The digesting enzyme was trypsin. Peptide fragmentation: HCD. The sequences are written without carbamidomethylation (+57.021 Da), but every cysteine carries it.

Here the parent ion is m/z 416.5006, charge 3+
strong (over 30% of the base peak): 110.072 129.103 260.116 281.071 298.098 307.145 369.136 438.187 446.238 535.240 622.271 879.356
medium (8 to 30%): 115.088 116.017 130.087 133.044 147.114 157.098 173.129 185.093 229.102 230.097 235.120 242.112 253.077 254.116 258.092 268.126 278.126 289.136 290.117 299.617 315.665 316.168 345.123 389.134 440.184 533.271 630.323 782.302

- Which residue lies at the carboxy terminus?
  Lysine, written K.

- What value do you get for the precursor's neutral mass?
  1246.480 Da, from (m/z − 1.00728) × 3.

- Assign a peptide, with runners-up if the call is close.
  ACHPCSPMCK
Confidence: 99%

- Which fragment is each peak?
  110.07 immonium H, 129.10 y1-H2O, 130.09 y1-NH3, 133.04 immonium C(cam), 147.11 y1, 157.10 int. SP-CO, 185.09 int. SP, 229.10 int. PM, 230.10 int. PC-CO, 235.12 int. HP, 258.09 int. PC, 268.13 y4²⁺, 289.14 y2-H2O, 290.12 y2-NH3, 298.10 int. CH, 307.15 y2, 345.12 int. PCS, 369.14 b3, 389.13 int. PMC, 438.19 y3, 440.18 y7²⁺, 535.24 y4, 622.27 y5, 782.30 y6, 879.36 y7

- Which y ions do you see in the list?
  y1, y2, y3, y4, y5, y6 and y7.

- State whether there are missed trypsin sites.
  None.

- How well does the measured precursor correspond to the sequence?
  theoretical_mz=416.4978; error=+6.7 ppm.

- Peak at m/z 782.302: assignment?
  mz=782.302; ion=y6; description=the last 6 residues (CSPMCK), charge 1+